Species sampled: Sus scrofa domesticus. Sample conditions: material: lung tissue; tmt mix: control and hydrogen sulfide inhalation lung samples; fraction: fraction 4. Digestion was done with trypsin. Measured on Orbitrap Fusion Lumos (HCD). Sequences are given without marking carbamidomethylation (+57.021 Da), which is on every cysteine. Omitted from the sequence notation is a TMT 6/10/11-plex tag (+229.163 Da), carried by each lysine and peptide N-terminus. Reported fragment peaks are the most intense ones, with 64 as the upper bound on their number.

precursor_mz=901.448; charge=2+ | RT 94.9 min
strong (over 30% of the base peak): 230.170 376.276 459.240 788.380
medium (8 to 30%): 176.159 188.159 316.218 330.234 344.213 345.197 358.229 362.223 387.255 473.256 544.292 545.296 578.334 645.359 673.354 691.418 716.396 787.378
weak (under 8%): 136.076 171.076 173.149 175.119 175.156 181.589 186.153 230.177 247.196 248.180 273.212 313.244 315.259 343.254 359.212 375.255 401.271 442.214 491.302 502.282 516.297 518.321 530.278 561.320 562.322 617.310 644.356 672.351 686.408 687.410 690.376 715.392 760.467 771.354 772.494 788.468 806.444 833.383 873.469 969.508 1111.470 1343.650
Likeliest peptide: NN(+0.98)ASTDYDLSDK [fairly confident] or N(+0.98)NASTDYDLSDK [doubtful]
Same sequence; the site is what is uncertain.
Mods: deamidation on N2 | Formula: C70[13C]8H122N16[15N]2O30 | Explained intensity: 43% | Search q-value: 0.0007 | Observed mass: 1800.881 Da
Peak identities (best match): 136.076 imm. Y | 230.170 tag ion | 316.218 a1 | 344.213 b1 | 376.276 y1 | 442.214 b2-17 | 459.240 b2 | 491.302 y2 | 502.282 a3 | 530.278 b3 | 578.334 y3 | 617.310 b4 | 691.418 y4 | 806.444 y5 | 833.383 b6 | 969.508 y6 | 1111.470 b8 | 1343.650 y10